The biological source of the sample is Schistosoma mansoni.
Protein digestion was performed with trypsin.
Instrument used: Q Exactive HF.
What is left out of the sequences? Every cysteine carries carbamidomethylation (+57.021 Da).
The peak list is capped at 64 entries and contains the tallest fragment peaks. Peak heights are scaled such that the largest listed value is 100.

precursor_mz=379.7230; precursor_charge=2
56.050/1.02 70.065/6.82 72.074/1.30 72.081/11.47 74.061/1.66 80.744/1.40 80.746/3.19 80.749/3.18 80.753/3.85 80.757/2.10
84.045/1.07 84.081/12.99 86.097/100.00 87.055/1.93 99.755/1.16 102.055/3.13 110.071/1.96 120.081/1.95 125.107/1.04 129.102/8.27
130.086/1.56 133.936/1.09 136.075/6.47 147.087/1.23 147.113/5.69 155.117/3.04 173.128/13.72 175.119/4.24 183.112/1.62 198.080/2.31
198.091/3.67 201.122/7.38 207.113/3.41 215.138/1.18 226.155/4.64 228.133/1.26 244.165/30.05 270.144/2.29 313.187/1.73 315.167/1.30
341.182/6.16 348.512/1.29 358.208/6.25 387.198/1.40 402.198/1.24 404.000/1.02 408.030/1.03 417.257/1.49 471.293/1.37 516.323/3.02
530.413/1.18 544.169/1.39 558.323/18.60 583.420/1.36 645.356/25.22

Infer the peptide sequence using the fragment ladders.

The neutral mass of the precursor (m/z 379.7230, 2+) is 757.431 Da.

Beginning at water plus a proton (19.018), read the y ions from the C-terminus:
y1 147.113: +128.095 = K
y2 244.165: +97.052 = P
y3 358.208: +114.043 = N
y4 471.293: +113.085 = L/I
y5 558.323: +87.030 = S
y6 645.356: +87.033 = S
MH+ minus the last y ion: 113.08 = L/I

Assigned peptide LSSLNPK, theoretical mass 757.433 Da. The steps do not tell L from I, so the letters chosen there are not shown by the ladders.

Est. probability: 0.99
Marked peaks:
ion	m/z
y1	147.113
y2	244.165
y3	358.208
y4	471.293
y5	558.323
y6	645.356
b2	201.122
y1-H2O	129.102
y1-NH3	130.086
y2-H2O	226.155
y3-NH3	341.182
b2-H2O	183.112
b3-H2O	270.144
a2	173.128
LN internal	228.133
SLN internal	315.167
SSLN internal	402.198
immonium P	70.065
immonium K-NH3	84.081
immonium L/I	86.097
immonium N	87.055